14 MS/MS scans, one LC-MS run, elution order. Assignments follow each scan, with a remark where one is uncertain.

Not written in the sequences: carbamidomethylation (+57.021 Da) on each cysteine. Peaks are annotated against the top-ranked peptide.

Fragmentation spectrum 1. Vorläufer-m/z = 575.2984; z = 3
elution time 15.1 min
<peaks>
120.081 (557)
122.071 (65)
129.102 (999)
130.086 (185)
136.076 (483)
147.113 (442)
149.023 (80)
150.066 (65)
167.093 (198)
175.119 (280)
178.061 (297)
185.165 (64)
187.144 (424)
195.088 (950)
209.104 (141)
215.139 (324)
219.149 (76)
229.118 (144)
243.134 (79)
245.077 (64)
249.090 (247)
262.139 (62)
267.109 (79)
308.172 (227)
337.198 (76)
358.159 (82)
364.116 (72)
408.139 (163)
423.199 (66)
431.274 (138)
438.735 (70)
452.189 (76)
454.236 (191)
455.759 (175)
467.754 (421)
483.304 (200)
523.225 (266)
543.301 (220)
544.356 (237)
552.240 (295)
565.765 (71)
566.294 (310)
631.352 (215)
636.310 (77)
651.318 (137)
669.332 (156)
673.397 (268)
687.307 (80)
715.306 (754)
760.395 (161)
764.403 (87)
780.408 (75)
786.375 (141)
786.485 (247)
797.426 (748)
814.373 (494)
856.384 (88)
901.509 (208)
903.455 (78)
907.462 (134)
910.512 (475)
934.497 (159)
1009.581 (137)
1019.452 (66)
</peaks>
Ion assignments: nothing assigned
Assignment: unidentified
Seems to contain ions of: M(+15.99)TDLELAGKR (2+, m/z 575.30): 175.119 = y1; 249.090 = b2; 364.116 = b3; 431.274 = y4; 544.356 = y5; 673.397 = y6; 786.485 = y7; 901.509 = y8

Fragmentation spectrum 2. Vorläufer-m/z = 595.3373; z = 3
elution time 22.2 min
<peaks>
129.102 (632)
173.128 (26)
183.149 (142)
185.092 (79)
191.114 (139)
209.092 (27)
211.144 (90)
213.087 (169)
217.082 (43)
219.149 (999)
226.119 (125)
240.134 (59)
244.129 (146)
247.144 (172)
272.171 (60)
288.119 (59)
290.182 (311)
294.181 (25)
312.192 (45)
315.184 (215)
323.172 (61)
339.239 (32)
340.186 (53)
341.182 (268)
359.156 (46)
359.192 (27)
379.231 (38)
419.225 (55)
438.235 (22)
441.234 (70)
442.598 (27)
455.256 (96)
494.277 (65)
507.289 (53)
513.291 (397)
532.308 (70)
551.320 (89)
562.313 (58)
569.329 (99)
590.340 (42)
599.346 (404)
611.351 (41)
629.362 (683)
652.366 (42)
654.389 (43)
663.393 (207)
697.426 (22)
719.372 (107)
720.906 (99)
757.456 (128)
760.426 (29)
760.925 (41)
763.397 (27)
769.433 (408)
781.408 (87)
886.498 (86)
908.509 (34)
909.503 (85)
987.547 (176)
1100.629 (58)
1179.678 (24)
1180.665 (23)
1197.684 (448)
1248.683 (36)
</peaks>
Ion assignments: nothing assigned
Assignment: not identified

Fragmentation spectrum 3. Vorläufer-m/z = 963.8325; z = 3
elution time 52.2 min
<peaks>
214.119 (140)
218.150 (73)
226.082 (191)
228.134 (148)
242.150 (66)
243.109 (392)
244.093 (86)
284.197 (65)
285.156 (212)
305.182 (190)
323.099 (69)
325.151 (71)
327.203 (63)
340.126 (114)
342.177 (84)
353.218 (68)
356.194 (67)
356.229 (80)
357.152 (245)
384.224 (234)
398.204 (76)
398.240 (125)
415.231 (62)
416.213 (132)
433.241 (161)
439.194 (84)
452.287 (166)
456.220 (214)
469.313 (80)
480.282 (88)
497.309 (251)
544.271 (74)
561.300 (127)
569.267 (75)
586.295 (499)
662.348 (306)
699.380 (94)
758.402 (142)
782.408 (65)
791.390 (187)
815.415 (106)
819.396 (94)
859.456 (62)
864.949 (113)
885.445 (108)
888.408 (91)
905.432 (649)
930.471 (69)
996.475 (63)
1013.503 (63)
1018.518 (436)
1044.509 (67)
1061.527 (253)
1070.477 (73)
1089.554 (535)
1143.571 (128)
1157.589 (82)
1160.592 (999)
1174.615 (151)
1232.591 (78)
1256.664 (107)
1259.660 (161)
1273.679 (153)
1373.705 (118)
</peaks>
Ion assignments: nothing assigned
Assignment: not identified

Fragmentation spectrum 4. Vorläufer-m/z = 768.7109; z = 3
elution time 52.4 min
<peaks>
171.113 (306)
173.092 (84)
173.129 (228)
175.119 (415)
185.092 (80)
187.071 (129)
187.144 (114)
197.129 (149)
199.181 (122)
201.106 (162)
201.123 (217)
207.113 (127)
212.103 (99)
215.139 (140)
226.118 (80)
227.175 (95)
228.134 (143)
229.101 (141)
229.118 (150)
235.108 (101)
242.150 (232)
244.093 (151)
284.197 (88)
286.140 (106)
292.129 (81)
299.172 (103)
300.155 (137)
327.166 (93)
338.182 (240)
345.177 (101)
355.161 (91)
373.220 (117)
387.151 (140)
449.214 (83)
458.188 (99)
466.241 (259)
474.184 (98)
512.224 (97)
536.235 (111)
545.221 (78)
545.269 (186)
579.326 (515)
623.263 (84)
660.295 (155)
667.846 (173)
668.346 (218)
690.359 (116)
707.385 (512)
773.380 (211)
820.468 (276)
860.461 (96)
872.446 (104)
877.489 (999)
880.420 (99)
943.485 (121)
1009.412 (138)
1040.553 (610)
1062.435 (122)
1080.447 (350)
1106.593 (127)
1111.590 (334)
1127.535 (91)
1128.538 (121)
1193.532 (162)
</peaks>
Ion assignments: nothing assigned
Assignment: none found

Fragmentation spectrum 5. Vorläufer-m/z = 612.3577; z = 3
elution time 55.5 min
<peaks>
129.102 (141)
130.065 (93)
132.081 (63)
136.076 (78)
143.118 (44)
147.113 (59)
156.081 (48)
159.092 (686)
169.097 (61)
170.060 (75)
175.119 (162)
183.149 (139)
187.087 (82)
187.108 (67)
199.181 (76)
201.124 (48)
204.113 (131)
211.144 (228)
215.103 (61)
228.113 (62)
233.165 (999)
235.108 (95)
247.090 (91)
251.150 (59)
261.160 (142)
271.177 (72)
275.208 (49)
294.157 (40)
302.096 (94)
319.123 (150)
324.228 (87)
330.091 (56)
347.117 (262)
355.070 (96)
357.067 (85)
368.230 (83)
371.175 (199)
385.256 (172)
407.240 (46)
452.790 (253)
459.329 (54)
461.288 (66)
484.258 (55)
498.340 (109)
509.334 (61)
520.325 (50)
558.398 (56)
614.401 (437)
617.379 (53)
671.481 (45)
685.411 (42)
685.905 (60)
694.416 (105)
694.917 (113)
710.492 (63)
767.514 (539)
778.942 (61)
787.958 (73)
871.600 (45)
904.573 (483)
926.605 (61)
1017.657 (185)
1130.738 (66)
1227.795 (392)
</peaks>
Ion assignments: nothing assigned
Assignment: unknown

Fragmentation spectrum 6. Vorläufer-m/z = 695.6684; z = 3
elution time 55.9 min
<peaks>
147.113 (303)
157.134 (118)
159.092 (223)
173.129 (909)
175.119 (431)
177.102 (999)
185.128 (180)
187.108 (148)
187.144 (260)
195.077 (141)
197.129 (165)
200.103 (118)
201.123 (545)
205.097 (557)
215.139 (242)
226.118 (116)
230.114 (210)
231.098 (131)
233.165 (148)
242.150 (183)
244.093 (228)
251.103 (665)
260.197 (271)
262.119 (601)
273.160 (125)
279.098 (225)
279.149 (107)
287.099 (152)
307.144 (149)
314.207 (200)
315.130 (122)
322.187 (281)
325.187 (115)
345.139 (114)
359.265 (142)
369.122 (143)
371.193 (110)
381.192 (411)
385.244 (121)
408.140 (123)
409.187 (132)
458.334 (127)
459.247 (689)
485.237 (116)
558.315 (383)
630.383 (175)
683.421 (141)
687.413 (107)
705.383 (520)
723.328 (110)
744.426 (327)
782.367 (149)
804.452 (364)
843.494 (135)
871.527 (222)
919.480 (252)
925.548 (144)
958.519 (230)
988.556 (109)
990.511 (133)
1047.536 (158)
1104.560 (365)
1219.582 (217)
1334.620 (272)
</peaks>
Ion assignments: nothing assigned
Assignment: unidentified

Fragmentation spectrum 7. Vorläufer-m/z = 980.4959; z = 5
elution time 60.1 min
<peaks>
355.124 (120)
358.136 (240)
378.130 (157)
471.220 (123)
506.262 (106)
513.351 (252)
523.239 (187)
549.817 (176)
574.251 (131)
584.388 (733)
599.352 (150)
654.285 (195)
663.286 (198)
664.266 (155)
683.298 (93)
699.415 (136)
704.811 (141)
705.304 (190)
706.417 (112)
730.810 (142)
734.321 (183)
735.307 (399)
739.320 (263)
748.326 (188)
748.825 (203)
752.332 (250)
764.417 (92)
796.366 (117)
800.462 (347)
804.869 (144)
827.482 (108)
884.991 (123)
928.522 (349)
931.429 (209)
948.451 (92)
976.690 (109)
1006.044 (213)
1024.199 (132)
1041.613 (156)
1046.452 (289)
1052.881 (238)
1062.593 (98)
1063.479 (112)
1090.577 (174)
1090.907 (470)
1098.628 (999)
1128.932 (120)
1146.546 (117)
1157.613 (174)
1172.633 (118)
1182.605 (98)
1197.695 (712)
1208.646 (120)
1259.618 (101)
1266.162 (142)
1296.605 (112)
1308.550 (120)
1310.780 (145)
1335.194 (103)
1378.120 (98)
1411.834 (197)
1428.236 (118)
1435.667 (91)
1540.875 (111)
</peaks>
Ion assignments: nothing assigned
Assignment: no reliable match

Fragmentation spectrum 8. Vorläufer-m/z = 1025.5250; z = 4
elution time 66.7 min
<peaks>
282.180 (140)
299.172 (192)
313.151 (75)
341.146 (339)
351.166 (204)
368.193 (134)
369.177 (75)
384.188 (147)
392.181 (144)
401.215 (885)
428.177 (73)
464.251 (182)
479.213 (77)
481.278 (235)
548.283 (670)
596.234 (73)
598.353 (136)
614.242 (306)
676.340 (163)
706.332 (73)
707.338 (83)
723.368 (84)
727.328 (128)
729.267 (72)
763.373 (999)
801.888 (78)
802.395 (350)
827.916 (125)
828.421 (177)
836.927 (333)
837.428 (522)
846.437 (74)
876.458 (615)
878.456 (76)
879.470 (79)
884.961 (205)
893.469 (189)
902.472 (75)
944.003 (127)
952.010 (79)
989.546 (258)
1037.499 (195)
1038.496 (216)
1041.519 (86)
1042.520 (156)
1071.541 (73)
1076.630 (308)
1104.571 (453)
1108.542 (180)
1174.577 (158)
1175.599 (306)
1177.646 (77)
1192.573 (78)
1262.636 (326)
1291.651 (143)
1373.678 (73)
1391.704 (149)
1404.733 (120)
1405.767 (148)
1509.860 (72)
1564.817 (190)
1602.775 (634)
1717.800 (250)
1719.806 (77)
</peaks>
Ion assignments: nothing assigned
Assignment: unassigned

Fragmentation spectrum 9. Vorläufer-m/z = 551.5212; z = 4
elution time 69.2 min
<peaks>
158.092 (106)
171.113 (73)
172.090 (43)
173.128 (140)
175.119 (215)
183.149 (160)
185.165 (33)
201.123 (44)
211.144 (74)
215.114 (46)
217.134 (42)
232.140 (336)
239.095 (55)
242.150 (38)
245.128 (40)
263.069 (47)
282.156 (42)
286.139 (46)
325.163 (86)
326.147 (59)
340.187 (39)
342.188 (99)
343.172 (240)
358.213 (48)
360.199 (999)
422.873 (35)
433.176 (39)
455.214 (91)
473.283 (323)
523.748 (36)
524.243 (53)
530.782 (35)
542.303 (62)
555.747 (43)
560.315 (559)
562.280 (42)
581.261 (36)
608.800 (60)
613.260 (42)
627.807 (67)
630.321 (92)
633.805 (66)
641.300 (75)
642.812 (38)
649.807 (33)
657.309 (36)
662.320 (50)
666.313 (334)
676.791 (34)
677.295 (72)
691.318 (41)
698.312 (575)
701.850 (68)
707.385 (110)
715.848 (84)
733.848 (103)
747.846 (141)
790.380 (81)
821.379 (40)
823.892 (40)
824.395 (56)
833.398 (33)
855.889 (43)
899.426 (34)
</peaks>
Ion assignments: nothing assigned
Assignment: no peptide assigned

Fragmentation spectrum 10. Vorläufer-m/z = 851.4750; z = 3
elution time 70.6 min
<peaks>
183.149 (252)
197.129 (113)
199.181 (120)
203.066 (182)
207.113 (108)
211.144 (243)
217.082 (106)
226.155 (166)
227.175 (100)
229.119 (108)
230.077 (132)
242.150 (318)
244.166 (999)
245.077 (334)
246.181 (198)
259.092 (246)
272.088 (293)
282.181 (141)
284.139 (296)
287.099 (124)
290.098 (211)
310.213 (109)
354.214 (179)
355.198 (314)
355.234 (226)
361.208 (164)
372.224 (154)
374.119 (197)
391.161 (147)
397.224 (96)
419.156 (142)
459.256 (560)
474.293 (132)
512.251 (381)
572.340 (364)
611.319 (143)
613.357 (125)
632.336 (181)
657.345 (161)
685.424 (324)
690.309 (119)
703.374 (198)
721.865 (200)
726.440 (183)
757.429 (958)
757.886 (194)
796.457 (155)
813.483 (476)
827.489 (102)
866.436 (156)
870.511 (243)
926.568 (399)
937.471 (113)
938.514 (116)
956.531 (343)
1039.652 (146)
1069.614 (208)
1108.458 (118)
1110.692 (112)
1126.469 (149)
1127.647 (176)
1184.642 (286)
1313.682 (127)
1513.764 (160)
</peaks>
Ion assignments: nothing assigned
Assignment: unknown

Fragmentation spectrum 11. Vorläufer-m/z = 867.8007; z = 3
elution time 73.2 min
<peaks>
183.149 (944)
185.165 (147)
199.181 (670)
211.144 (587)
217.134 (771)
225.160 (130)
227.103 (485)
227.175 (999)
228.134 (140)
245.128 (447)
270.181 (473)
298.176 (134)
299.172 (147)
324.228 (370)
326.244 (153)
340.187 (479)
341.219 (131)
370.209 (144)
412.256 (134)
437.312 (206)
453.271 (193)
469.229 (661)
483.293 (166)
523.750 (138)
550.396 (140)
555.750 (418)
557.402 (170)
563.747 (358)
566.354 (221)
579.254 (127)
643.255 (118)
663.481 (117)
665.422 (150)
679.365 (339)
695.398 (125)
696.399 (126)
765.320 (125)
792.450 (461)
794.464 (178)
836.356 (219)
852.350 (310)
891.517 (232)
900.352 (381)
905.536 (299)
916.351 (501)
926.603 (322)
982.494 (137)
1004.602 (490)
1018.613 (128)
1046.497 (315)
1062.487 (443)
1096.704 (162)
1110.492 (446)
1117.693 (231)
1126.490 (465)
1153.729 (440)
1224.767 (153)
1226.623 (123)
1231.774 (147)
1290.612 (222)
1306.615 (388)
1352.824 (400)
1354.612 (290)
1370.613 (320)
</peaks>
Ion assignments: nothing assigned
Assignment: none found

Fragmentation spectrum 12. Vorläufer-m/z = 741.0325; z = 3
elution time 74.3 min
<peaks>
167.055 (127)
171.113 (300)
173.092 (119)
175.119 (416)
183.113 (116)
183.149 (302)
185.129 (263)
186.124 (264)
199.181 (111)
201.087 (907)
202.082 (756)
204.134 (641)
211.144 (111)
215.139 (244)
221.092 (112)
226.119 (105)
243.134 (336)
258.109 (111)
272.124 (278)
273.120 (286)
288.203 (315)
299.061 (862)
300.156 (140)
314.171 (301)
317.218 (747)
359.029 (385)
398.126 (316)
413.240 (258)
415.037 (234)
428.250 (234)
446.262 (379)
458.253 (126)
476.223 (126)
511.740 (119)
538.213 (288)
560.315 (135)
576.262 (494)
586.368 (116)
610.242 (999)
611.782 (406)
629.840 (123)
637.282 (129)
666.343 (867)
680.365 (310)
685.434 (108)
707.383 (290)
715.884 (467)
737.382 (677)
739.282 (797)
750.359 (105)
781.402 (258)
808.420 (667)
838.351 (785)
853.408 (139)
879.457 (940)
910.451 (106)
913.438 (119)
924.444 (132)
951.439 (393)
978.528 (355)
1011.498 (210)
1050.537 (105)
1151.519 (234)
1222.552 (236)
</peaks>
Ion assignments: nothing assigned
Assignment: none found

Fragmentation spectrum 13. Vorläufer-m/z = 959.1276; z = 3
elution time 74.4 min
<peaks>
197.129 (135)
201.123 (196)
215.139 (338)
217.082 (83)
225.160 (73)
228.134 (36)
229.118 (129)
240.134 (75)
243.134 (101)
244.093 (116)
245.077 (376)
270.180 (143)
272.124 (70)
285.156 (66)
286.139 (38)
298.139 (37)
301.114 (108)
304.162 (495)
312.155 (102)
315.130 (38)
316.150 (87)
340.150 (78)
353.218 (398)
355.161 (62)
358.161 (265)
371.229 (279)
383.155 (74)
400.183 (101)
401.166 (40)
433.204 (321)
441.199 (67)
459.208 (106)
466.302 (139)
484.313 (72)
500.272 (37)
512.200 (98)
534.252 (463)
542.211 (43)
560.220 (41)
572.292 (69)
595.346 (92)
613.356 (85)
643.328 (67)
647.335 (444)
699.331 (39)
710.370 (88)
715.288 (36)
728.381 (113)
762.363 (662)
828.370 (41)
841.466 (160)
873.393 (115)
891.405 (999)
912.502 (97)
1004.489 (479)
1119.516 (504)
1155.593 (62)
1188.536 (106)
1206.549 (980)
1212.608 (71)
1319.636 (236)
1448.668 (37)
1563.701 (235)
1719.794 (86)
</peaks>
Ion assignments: nothing assigned
Assignment: unassigned
Seems to contain ions of: GVITLEDLADQGVDELSDIEDLTEER (3+, m/z 958.80): 270.180 = b3; 304.162 = y2; 371.229 = b4; 433.204 = y3; 484.313 = b5; 534.252 = y4; 613.356 = b6; 647.335 = y5; 728.381 = b7; 762.363 = y6; 841.466 = b8; 891.405 = y7; 912.502 = b9; 1004.489 = y8; 1119.516 = y9; 1155.593 = b11; 1206.549 = y10; 1212.608 = b12; 1319.636 = y11; 1448.668 = y12; 1563.701 = y13; 1719.794 = y15

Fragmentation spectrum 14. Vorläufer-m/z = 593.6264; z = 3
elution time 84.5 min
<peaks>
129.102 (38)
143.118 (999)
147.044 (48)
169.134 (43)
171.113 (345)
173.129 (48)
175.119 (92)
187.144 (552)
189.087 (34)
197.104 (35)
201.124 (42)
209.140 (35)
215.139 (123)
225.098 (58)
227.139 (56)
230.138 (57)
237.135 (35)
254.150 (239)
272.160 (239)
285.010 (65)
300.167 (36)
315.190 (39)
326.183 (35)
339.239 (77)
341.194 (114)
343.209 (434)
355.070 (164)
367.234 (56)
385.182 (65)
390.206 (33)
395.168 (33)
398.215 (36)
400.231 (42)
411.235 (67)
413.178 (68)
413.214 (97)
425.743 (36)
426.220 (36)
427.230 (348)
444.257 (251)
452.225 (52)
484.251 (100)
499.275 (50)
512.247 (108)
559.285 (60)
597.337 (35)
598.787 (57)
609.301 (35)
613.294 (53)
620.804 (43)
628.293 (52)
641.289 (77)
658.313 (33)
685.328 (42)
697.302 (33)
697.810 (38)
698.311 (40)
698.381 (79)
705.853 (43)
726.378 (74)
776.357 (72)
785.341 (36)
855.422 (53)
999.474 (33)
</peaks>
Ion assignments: nothing assigned
Assignment: none found

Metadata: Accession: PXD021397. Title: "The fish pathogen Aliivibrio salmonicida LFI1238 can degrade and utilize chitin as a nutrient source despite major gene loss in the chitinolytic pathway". The biological source of the sample is Aliivibrio salmonicida LFI1238. The sample: strain: LFI1238; medium: minimal medium with 1% beta-chitin as sole carbon source; time: mid-exponential phase. Protease: trypsin. Data were collected with HCD fragmentation on Q Exactive.